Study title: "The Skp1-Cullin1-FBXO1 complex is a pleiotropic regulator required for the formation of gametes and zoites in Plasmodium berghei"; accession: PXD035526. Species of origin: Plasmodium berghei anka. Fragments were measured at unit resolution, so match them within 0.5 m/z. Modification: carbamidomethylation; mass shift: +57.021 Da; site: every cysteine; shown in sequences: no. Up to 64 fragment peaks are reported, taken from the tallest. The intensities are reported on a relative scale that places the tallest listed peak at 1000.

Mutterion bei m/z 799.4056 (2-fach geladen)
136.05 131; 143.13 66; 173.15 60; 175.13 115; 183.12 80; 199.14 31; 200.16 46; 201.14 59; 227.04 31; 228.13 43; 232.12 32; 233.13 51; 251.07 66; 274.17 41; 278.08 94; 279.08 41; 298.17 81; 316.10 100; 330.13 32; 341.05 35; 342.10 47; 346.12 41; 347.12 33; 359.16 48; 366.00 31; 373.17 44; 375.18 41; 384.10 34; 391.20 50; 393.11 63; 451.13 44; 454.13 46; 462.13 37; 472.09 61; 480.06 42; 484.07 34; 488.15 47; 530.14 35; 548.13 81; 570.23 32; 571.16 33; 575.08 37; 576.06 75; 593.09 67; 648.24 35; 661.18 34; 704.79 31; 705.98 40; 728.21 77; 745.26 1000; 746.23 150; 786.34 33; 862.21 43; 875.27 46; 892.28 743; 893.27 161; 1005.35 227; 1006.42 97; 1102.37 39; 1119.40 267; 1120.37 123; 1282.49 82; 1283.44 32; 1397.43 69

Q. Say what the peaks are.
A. 136.05 is imm Y, 175.13 is y1, 274.17 is y2, 316.10 is b3, 373.17 is y6++, 451.13 is a4, 488.15 is y4, 575.08 is b5-H2O, 576.06 is b5-NH3, 593.09 is b5, 648.24 is y5, 728.21 is y6-NH3, 745.26 is y6, 746.23 is y6 isotope, 875.27 is y7-NH3, 892.28 is y7, 893.27 is y7 isotope, 1005.35 is y8, 1006.42 is y8 isotope, 1102.37 is y9-NH3, 1119.40 is y9, 1120.37 is y9 isotope, 1282.49 is y10, 1283.44 is y10 isotope

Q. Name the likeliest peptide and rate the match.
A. LSDYNLFPCTIVR
Assignment confidence: 99%

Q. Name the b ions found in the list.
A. b3 and b5.

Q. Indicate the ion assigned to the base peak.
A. For m/z 745.26, the assignment is y6: the last 6 residues (PCTIVR), charge 1+.

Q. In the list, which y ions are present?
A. y1, y2, y4, y5, y6, y7, y8, y9 and y10.

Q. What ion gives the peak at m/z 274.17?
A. The identity of the m/z 274.17 peak is y2: the last 2 residues (VR), charge 1+.